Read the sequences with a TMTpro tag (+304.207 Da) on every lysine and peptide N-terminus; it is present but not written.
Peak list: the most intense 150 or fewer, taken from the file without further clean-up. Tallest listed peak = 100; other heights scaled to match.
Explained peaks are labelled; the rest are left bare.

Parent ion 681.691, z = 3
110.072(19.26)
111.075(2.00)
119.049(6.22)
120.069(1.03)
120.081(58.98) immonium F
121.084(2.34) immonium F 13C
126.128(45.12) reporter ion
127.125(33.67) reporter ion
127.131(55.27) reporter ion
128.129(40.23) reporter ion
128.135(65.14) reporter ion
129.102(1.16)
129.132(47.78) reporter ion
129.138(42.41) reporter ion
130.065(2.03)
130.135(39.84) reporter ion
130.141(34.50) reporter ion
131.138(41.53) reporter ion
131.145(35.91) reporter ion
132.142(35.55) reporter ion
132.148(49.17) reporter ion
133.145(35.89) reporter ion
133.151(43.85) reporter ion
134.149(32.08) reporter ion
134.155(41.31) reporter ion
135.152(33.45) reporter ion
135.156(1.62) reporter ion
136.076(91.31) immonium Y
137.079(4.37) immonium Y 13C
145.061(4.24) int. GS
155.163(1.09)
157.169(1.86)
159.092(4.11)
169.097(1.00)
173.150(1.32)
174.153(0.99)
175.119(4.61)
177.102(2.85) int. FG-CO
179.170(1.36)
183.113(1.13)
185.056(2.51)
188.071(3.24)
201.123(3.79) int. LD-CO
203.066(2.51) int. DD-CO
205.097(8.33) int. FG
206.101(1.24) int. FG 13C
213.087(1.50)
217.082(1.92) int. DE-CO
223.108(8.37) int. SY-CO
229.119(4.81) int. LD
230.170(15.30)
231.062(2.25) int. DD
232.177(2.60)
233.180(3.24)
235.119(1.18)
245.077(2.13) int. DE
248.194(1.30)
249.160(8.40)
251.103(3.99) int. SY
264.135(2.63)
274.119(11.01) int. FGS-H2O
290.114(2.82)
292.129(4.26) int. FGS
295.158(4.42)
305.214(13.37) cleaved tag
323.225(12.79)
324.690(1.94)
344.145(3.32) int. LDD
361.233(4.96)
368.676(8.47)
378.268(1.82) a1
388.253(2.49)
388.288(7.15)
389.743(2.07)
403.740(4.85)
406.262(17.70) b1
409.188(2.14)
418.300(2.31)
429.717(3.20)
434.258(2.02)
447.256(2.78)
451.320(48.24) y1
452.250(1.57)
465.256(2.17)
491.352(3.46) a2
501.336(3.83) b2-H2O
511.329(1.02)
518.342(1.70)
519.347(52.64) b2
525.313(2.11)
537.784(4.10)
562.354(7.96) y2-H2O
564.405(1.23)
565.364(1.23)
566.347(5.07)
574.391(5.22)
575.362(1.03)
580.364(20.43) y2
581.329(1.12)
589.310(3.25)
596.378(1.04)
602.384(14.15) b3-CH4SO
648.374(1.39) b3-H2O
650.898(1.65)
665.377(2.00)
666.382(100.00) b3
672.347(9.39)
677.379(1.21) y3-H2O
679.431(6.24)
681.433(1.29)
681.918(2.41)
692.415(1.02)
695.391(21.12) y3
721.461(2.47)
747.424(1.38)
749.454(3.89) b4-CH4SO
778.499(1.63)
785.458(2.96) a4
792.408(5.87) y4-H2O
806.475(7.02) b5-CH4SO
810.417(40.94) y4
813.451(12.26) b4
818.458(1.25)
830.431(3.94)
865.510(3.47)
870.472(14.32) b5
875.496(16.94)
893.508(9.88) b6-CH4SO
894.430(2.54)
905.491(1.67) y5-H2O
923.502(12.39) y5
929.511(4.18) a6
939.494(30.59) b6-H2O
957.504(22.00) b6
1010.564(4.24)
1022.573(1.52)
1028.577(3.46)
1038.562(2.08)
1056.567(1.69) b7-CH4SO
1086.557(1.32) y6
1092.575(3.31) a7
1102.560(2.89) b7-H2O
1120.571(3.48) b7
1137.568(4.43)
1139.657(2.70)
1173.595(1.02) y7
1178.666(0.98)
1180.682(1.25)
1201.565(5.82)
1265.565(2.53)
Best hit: TLM(+15.99)FGSYLDDEK
Confidence: 99%
Also possible: nothing close
Molecular formula: C79[13C]14H145N15[15N]4O29S; Calculated mass: 2042.0527 Da; From protein: Alpha-1-acid glycoprotein 2 (ORM2, P19652); Protein positions: 127-138; Observed mass: 2042.051 Da

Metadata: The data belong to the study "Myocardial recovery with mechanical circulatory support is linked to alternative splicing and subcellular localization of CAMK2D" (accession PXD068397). The sample derives from Homo sapiens. The peptides result from digestion with trypsin. The peptides were measured on Q Exactive HF-X. Note that fragments of known charge are reported as if singly charged.